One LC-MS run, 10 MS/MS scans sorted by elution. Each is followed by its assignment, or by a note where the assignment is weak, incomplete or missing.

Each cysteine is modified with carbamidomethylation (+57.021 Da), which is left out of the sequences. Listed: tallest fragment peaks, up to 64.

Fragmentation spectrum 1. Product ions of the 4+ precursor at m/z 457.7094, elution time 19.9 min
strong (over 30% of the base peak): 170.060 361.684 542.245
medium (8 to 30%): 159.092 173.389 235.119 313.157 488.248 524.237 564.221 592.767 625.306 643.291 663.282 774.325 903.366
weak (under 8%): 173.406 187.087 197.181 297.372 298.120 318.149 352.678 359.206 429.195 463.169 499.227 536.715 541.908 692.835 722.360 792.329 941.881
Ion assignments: [(159.092, "immonium W"), (235.119, "int PH"), (298.120, "b2-NH3+"), (313.157, "y5++"), (352.678, "y6-H2O++"), (359.206, "y3+"), (361.684, "y6++"), (429.195, "y11+++"), (463.169, "int HGH[+15.9949]D"), (488.248, "y4+"), (524.237, "y9++"), (592.767, "y10++"), (625.306, "y5+"), (643.291, "y11++"), (722.360, "y6+")]
First choice: WQEVTHGH[+15.9949]DPHESPR
Assignment confidence: 0.65
Alternative assignments: WQEVTH[+15.9949]GHDPHESPR 0.05
The site of the modification is ambiguous.

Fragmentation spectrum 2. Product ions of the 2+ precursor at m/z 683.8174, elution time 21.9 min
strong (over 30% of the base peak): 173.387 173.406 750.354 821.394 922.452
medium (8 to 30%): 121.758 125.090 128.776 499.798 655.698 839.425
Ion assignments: [(750.354, "y6+"), (821.394, "y7+"), (922.452, "y8+")]
First choice: LDESTATSQMQR
Assignment confidence: 0.90
Molecular formula: C53H91N17O23S | Explained intensity: 32% | Protein's organism: Ferrimicrobium acidiphilum | Specificity: one end was not made by the enzyme

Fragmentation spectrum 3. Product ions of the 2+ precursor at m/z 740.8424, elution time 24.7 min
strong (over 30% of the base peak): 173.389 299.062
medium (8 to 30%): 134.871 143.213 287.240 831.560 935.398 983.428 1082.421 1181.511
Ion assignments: [(935.398, "y8+"), (1082.421, "y9+"), (1181.511, "y10+")]
First choice: SVIVM[+15.9949]DDSSCPVR
Assignment confidence: 0.90
Molecular formula: C59H101N17O23S2 | Explained intensity: 27% | Protein's organism: Ferrimicrobium acidiphilum | Specificity: one end was not made by the enzyme

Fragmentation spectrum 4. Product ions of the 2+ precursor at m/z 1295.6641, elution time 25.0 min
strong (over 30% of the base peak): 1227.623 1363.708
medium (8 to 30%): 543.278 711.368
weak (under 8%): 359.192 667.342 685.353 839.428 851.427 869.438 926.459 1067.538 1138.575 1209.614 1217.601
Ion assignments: no ion series assigned
First choice: NTILIMTSN[+0.9840]LGSADLHKSQVGFSR
Assignment confidence: 0.20
Alternative assignments: N[+0.9840]TILIMTSNLGSADLHKSQVGFSR 0.10; NTILIMTSNLGSADLHKSQ[+0.9840]VGFSR 0.05

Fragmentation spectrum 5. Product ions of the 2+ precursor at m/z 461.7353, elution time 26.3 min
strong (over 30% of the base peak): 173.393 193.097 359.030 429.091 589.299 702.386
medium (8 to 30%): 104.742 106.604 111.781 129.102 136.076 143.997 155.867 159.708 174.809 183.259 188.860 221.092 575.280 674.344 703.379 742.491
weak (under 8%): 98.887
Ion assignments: [(136.076, "immonium Y"), (193.097, "a2+"), (221.092, "b2+"), (589.299, "y5+"), (702.386, "y6+")]
First choice: GYLEAVDR
Assignment confidence: 0.40

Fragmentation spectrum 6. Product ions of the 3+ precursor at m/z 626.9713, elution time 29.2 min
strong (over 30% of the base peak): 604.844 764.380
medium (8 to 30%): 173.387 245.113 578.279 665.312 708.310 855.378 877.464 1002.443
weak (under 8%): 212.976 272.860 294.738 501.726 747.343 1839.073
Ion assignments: [(501.726, "b9++"), (578.279, "y6+"), (665.312, "y7+"), (708.310, "b7+"), (764.380, "y8+"), (855.378, "b8+"), (877.464, "y9+"), (1002.443, "b9+")]
First choice: PHSNGSQFFIVSGTSGEK
Assignment confidence: 0.90
Molecular formula: C82H123N23O28 | Explained intensity: 50% | Protein's organism: Ferrimicrobium acidiphilum

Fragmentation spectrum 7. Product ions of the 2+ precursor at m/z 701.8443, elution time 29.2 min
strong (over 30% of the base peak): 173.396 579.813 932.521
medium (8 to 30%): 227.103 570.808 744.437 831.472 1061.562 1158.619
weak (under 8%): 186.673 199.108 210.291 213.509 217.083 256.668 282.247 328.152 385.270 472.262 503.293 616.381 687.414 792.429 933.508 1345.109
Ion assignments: [(199.108, "int EP-CO"), (217.083, "a2+"), (227.103, "int EP"), (328.152, "int PET"), (503.293, "y5+"), (570.808, "y12-H2O++"), (579.813, "y12++"), (616.381, "y6+"), (687.414, "y7+"), (744.437, "y8+"), (831.472, "y9+"), (932.521, "y10+"), (1061.562, "y11+"), (1158.619, "y12+")]
First choice: DEPETSGALSLAGR
Assignment confidence: 0.99
Molecular formula: C57H95N17O24 | Explained intensity: 77% | Protein's organism: Ferrimicrobium acidiphilum | Specificity: one end was not made by the enzyme

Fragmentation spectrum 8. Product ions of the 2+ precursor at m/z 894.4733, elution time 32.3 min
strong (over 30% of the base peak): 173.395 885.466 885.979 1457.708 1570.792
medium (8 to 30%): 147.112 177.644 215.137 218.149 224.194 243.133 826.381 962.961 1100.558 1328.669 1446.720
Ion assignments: [(147.112, "y1+"), (215.137, "a2+"), (218.149, "y2+"), (243.133, "b2+"), (885.466, "parent-H2O++"), (1100.558, "b10+"), (1328.669, "b12+"), (1457.708, "b13+"), (1570.792, "b14+")]
First choice: ELVGTVTRDQ[+0.9840]VEEIAK
Assignment confidence: 0.80

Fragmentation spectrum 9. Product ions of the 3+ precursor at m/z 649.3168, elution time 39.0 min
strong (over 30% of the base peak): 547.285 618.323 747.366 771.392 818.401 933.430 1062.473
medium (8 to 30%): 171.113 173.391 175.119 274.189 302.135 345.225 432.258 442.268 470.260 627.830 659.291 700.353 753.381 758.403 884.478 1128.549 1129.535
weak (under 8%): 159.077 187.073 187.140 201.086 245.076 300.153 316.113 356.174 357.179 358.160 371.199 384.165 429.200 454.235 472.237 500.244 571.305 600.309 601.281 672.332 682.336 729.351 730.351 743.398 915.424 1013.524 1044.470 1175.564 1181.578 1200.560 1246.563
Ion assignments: [(159.077, "int SA"), (171.113, "b2+"), (175.119, "y1+"), (187.073, "int EG"), (201.086, "int AE"), (245.076, "int Q[+0.9840]D"), (274.189, "y2+"), (300.153, "b3+"), (302.135, "int TEA"), (316.113, "int Q[+0.9840]DA"), (345.225, "y3+"), (357.179, "b4+"), (358.160, "int LQ[+0.9840]D"), (429.200, "int ALQ[+0.9840]D"), (432.258, "y4+"), (442.268, "a5+"), (470.260, "b5+"), (547.285, "y5+"), (571.305, "b6+"), (600.309, "y6-H2O+"), (618.323, "y6+"), (682.336, "b7-H2O+"), (700.353, "b7+"), (729.351, "y7-H2O+"), (730.351, "y7-NH3+"), (743.398, "a8+"), (747.366, "y7+"), (753.381, "b8-H2O+"), (771.392, "b8+"), (818.401, "y8+"), (884.478, "b9+"), (915.424, "y9-H2O+"), (933.430, "y9+"), (1013.524, "b10+"), (1044.470, "y10-H2O+"), (1062.473, "y10+"), (1128.549, "b11+"), (1175.564, "y11+"), (1181.578, "b12-H2O+")]
First choice: VAEGITEALQ[+0.9840]DAEADSAVR
Assignment confidence: 0.99
Molecular formula: C80H132N22O34 | Explained intensity: 82% | Protein's organism: Ferrimicrobium acidiphilum

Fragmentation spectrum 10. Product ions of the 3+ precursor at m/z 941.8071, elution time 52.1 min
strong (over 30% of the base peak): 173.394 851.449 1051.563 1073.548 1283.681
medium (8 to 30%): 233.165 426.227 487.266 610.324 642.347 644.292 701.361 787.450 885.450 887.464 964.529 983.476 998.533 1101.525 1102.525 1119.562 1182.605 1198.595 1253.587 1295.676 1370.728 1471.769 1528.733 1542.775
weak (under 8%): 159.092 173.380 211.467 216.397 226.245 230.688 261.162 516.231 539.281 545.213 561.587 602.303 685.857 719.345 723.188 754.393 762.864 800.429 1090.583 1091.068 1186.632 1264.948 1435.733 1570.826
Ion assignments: [(426.227, "y7++"), (516.231, "b5+"), (539.281, "int PELAQ"), (610.324, "int PELAQA"), (644.292, "b6+"), (754.393, "y6+"), (787.450, "y7-CH4SO+"), (851.449, "y7+"), (885.450, "y15++"), (964.529, "y8+"), (983.476, "b9+"), (1051.563, "y9+"), (1090.583, "y19++"), (1182.605, "y10+"), (1253.587, "b12+"), (1295.676, "y11+"), (1528.733, "b14+"), (1570.826, "y13+")]
First choice: VDTEAQPELAQAFQIMSIPTLM[+15.9949]AFR
Assignment confidence: 0.40
Alternative assignments: FLNAQAGDLSTYATSPIWSVVDGPWK 0.20

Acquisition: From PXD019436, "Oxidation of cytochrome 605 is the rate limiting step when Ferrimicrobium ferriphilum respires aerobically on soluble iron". The sample was obtained from Ferrimicrobium acidiphilum DSM 19497. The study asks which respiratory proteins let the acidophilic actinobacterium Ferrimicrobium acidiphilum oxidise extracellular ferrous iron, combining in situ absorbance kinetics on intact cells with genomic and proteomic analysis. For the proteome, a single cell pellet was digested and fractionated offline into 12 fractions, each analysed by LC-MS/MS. Digestion was done with trypsin. Instrument used: Orbitrap Fusion. Fragmentation used: HCD.